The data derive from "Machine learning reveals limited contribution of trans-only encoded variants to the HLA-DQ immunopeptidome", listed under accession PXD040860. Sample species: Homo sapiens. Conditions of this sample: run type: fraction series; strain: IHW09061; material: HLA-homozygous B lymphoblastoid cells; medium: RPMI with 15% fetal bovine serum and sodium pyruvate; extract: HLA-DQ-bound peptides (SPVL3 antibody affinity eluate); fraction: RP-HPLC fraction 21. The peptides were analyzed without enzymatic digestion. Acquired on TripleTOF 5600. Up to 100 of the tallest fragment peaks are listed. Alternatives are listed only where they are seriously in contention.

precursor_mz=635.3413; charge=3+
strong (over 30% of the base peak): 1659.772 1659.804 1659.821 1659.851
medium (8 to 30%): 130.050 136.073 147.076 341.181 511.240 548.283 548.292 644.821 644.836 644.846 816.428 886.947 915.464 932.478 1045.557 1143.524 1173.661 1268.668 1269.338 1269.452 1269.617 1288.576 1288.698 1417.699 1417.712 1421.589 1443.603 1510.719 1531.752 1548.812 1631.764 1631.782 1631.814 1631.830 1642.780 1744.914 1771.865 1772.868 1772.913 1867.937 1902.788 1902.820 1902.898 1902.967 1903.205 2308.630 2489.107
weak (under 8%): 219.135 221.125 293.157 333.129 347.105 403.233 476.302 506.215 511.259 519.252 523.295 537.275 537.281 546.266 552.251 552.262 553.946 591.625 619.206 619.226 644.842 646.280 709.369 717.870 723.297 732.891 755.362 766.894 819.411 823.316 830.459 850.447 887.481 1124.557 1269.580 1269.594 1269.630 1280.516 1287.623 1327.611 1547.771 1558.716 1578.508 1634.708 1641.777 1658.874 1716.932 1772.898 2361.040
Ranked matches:
  LYRDIRDIQDENQLL [high]
Modifications: none | Formula: C82H134N24O28 | Error: +11.6 ppm | Matched intensity: 29% | Backbone bonds with an ion: 9 of 14 | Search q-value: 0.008 | Protein match: Syntaxin-11 (STX11, O75558) | Protein's organism: Homo sapiens | Stretches of unproven order: L1-D4, I5-D7
Fragment assignments: {"1659.804": "b13+", "1631.814": "a13+", "644.836": "b10++", "886.947": "b14++", "1417.712": "b11+", "1642.780": "b13-NH3+", "1173.661": "b9+", "1531.752": "b12+", "1744.914": "a14+", "932.478": "b7+", "136.073": "imm. Y", "548.283": "b4+", "1045.557": "b8+", "1288.698": "b10+", "915.464": "b7-NH3+", "1641.777": "b13-H2O+", "709.369": "b11++", "1772.898": "b14+", "523.295": "b8++"}